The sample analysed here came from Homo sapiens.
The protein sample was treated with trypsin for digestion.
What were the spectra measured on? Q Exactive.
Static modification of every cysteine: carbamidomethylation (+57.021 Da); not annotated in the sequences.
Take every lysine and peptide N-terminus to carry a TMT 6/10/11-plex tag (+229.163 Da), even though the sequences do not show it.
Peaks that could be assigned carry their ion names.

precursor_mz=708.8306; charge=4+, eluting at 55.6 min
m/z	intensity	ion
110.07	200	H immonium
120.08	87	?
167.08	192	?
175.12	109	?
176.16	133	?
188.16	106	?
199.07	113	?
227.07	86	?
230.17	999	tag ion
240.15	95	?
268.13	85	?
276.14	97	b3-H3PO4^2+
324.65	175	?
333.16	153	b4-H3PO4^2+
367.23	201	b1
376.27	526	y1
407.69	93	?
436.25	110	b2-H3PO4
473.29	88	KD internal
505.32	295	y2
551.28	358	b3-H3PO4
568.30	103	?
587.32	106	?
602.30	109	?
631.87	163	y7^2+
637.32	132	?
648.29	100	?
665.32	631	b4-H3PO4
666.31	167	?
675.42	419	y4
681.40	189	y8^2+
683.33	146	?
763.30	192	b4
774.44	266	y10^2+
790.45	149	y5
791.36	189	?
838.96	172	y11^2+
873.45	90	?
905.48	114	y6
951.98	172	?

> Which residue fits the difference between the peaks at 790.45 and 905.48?
The observed gap, 115.03, agrees with the residue mass of aspartate (D), 115.03.

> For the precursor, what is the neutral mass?
2831.293 Da; that is (m/z − 1.00728) times 4.

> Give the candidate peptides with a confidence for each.
  HS(+79.97)DNPS(+79.97)EEGEVKDDGLEK (firm, 99%)

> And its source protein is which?
Chromodomain-helicase-DNA-binding protein 2 (CHD2, O14647), residues 1368 to 1385.

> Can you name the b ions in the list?
b1 and b4.

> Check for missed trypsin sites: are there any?
The peptide has 1, after K12.